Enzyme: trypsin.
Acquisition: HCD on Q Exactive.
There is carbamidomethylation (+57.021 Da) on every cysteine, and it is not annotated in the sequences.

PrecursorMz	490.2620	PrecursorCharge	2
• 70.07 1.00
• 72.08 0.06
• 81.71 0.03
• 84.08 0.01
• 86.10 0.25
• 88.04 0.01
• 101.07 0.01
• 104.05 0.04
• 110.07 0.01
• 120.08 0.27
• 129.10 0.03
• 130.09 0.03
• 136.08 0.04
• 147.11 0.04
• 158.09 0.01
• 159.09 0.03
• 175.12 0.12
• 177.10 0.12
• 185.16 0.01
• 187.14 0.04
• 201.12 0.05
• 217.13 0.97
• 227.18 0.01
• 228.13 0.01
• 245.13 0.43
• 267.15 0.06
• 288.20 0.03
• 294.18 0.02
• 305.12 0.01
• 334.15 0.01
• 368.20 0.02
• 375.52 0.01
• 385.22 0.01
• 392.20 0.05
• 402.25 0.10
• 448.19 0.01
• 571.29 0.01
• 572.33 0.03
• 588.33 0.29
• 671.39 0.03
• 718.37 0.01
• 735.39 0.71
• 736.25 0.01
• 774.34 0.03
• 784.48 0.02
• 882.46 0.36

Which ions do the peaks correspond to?
70.07 → immonium P
217.13 → a2
735.39 → y5
245.13 → b2
882.46 → y6
588.33 → y4
120.08 → immonium F
86.10 → immonium L/I
175.12 → y1
402.25 → y3
392.20 → b3
288.20 → y2
159.09 → immonium W
228.13 → internal NL
385.22 → y3-NH3
571.29 → y4-NH3
158.09 → y1-NH3
718.37 → y5-NH3

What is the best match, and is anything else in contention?
PFFWNLR, probability 0.99